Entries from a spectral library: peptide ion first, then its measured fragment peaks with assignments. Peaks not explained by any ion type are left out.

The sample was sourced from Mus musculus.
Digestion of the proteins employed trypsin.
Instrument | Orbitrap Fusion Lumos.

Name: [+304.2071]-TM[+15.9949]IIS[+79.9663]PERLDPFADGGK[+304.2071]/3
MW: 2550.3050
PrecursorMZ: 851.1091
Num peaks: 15
120.080 171 immonium F
305.214 257 cleaved tag
406.262 211 b1
451.319 436 y1
565.362 550 y3
602.382 102 b3-CH4SO
611.313 263 PERLD internal
666.381 97 b3
680.389 163 y4
751.427 171 y5
848.486 115 b5-H3PO4
995.546 999 y7
1230.681 95 b8-H3PO4
1458.793 389 b10-H3PO4
1605.857 364 y12
Reliability: almost certain, 99%

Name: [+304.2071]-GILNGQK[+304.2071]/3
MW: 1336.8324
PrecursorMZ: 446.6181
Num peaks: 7
305.214 358 cleaved tag
362.236 402 b1
367.214 136 y4-NH3++
451.319 999 y1
475.319 237 b2
579.378 129 y2
636.399 302 y3
Reliability: almost certain, 99%